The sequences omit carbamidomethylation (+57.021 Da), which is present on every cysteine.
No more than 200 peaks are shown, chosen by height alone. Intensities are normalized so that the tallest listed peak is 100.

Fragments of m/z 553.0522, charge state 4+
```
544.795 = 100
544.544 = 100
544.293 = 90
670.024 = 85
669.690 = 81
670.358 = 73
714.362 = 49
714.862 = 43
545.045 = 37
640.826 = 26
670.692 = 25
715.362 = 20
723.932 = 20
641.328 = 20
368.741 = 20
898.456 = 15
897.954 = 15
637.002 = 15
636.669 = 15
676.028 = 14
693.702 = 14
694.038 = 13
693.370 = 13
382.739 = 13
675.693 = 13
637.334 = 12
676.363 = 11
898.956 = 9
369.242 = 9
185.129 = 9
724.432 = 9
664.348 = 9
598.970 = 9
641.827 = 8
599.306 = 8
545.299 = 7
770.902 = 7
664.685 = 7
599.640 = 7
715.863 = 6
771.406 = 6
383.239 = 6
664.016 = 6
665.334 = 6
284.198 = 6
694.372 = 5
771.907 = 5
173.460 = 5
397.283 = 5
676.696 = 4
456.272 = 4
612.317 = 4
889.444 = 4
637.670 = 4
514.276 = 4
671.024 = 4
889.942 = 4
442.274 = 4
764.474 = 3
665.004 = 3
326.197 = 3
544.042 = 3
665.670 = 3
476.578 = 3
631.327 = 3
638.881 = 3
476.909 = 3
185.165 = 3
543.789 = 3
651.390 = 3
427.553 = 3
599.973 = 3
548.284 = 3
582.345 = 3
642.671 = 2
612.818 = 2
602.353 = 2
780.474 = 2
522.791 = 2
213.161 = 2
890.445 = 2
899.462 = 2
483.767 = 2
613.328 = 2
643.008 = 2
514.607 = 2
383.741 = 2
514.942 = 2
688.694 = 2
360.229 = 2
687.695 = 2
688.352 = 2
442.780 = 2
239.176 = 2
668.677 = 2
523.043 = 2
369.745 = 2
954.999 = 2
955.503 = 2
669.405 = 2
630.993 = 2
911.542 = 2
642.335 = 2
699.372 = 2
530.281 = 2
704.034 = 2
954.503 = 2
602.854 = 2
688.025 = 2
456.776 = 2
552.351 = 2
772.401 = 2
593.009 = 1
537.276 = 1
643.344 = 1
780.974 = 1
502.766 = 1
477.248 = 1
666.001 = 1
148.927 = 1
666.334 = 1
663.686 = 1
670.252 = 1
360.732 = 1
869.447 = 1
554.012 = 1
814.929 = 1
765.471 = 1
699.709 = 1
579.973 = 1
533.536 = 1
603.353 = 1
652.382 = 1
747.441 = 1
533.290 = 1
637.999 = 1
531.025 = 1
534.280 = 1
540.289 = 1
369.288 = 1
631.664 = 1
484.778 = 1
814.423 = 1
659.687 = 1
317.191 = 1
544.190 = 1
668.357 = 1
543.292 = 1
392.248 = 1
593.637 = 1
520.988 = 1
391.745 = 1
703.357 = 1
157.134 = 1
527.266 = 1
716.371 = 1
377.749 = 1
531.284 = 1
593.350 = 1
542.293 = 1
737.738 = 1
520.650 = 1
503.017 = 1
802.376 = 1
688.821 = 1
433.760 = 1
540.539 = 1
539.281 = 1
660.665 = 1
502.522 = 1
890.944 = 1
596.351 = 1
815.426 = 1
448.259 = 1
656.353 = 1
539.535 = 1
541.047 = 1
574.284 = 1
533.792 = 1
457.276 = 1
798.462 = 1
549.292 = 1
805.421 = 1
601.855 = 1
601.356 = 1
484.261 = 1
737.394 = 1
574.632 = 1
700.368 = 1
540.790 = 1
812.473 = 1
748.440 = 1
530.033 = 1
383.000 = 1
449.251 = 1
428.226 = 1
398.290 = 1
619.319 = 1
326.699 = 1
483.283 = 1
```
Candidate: IAVIGQSLFGQEVYCQLRK, 99%
Modifications: only the fixed ones
Mass error: +3.2 ppm
Backbone bonds with an ion: 11 of 18
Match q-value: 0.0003
From protein: Cytosolic 10-formyltetrahydrofolate dehydrogenase (Aldh1l1, Q8R0Y6)
Precursor neutral mass: 2208.180 Da
Order not fixed by the main ion series: G5-Q6, V13-K19
Fragment annotation: 483.77 y7^2; 548.28 y8^2; 612.32 y9^2; 640.83 y10^2; 427.55 y10^3; 714.36 y11^2; 476.58 y11^3; 770.90 y12^2; 514.28 y12^3; 814.42 y13^2; 642.67 y16^3; 675.69 y17^3; 699.37 y18^3; 185.13 b2; 284.20 b3; 397.28 b4; 398.29 y3-18; 539.28 y8-18^2; 805.42 y13-18^2; 869.45 y14-18^2; 897.95 y15-18^2; 954.50 y16-18^2; 651.39 b7-18; 764.47 b8-18; 911.54 b9-18; 157.13 a2; 369.29 a4; 476.91 y11^3 13C; 514.61 y12^3 13C; 514.94 y12^3 13C2; 612.82 y9^2 13C; 641.33 y10^2 13C; 641.83 y10^2 13C2; 643.01 y16^3 13C; 643.34 y16^3 13C2; 676.03 y17^3 13C; 676.36 y17^3 13C2; 676.70 y17^3 13C3; 699.71 y18^3 13C; 714.86 y11^2 13C; 715.36 y11^2 13C2; 715.86 y11^2 13C3; 765.47 b8-18 13C; 771.41 y12^2 13C; 771.91 y12^2 13C2; 814.93 y13^2 13C; 815.43 y13^2 13C2; 898.46 y15-18^2 13C; 898.96 y15-18^2 13C2; 899.46 y15-18^2 13C3; 955.00 y16-18^2 13C; 955.50 y16-18^2 13C2

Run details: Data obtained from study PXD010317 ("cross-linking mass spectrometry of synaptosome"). Derived from Mus musculus. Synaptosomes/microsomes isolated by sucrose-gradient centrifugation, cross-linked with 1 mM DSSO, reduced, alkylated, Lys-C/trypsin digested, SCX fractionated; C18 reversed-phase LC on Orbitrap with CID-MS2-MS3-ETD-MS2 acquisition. Sample conditions: run type: fraction series; strain: C57BL/6; material: cerebellum; extract: synaptosome fraction; treatment: DSSO cross-linking; fraction: SCX fraction 19. Digest: trypsin. The mass spectrometer used was LTQ Orbitrap Elite, with CID as the fragmentation method.